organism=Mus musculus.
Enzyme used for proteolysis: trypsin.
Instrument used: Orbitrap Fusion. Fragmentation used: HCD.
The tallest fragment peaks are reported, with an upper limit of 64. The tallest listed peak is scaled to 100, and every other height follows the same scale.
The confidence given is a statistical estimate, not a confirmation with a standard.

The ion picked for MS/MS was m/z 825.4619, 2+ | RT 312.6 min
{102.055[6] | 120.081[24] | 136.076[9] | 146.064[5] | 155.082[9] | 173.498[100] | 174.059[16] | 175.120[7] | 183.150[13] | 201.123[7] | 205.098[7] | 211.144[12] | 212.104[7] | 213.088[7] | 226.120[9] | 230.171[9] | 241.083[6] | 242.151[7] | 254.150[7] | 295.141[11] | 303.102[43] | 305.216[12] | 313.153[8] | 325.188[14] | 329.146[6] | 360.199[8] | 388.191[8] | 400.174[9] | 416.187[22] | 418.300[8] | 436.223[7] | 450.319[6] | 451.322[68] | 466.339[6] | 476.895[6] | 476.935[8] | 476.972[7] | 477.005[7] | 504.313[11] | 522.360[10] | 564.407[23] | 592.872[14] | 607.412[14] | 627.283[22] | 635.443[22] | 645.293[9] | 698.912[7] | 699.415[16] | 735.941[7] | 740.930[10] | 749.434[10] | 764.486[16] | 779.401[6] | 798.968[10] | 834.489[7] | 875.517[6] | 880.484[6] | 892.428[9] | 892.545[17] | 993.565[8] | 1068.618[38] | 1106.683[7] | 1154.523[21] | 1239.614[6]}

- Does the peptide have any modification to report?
  Yes. Present: acetylation on the N-terminus and a TMTpro tag on K11.

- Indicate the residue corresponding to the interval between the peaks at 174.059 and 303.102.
  The observed gap, 129.043, agrees with the residue mass of glutamate (E), 129.043.

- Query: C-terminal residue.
  The residue is lysine (K).

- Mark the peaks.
  451.32 is y1 +K[+304.2071]; 564.41 is y2 +L; 635.44 is y3 +A; 764.49 is y4 +E; 892.55 is y5 +Q; 1106.68 is y7 +TL; 174.06 is b1 +[+42.0106]-M; 303.10 is b2 +E; 416.19 is b3 +L; 645.29 is b5 +QT; 875.52 is y5-NH3; 627.28 is b5-H2O; 146.06 is a1; 388.19 is a3; 329.15 is internal QEA; 102.06 is imm E; 305.22 is intact tag

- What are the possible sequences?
  [+42.0106]-MELQTLQEALK[+304.2071]
Conf.: confident
Not ruled out: n/a

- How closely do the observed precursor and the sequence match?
  Taking 825.4588 as the calculated m/z, the error equals +3.8 ppm.

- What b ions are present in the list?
  b1, b2, b3 and b5.